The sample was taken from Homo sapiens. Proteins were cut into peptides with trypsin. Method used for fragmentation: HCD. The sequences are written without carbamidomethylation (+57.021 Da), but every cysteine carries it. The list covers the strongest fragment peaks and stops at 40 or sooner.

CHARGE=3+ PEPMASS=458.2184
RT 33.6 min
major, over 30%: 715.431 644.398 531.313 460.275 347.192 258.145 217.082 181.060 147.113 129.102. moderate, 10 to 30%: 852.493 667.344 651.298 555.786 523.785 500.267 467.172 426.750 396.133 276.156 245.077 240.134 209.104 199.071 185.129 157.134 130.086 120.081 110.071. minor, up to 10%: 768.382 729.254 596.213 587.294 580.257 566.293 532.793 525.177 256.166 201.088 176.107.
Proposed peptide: DEEM[+15.9949]HALAIAEK (0.99)
PTMs: oxidation on M4; Chemical formula: C57H93N15O22S; Error: -0.5 ppm; Bond coverage: 10 of 11; Source protein: Coiled-coil domain-containing protein 146 (CCDC146, Q8IYE0); Taxon: Homo sapiens; Stretches of unproven order: D1-E2
Fragment assignments: {"217.082": "a_2", "347.192": "y_3", "531.313": "y_5", "147.113": "y_1", "129.102": "y_1-H2O", "644.398": "y_6", "715.431": "y_7", "460.275": "y_4", "258.145": "y_2-H2O", "130.086": "y_1-NH3", "276.156": "y_2", "426.750": "y_8(2+)", "110.071": "immonium H", "245.077": "b_2", "500.267": "y_9(2+)", "185.129": "internal-AL", "852.493": "y_8", "555.786": "y_10-H2O(2+)", "157.134": "internal-AL-CO", "209.104": "internal-HA", "256.166": "internal-ALA", "201.088": "internal-AE", "729.254": "b_6"}